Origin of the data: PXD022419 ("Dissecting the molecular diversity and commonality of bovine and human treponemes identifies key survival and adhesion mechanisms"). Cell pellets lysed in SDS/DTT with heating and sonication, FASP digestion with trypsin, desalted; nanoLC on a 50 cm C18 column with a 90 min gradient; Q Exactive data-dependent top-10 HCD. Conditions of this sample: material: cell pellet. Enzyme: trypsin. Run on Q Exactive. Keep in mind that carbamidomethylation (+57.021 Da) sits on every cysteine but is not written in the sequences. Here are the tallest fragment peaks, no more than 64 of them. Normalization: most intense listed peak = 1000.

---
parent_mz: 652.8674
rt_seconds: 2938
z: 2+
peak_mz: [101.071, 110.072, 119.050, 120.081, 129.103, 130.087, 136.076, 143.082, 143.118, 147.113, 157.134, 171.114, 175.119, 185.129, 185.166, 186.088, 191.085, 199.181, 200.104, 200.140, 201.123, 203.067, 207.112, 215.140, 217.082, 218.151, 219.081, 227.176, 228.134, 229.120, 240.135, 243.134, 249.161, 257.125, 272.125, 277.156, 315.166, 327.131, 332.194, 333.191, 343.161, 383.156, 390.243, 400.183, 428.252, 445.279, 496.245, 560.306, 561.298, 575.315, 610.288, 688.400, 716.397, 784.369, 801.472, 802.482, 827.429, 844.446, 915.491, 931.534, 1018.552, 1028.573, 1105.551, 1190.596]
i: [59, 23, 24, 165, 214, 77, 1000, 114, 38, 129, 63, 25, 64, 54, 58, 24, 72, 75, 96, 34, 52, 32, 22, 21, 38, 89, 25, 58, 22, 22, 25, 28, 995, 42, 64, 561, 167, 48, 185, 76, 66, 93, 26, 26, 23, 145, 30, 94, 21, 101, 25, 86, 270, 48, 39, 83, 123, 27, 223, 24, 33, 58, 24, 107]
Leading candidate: YLIAQGVDLNAK
Confidence in the match: firm
Monoisotopic mass: 1303.7136 Da; Mass error: +5.1 ppm; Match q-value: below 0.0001; Order not shown by the fragments: Y1-L2, A4-Q5, G6-V7
Assigned peaks:
m/z 101.07: immonium Q
m/z 129.10: y1-18
m/z 130.09: y1-17
m/z 136.08: immonium Y
m/z 147.11: y1
m/z 157.13: int(IA-28)
m/z 185.13: int(IA)
m/z 186.09: int(QG)
m/z 199.18: int(LI-28)
m/z 200.10: int(AQ)
m/z 200.14: y2-18
m/z 201.12: y2-17
m/z 218.15: y2
m/z 227.18: int(LI)
m/z 228.13: int(LN)
m/z 229.12: int(DL)
m/z 249.16: a2
m/z 257.13: int(AQG)
m/z 272.13: int(GVD)
m/z 277.16: b2
m/z 315.17: y3-17
m/z 332.19: y3
m/z 343.16: int(DLN)
m/z 390.24: b3
m/z 400.18: int(QGVD)
m/z 428.25: y4-17
m/z 445.28: y4
m/z 560.31: y5
m/z 716.40: y7
m/z 827.43: y8-17
m/z 915.49: y9
m/z 1028.57: y10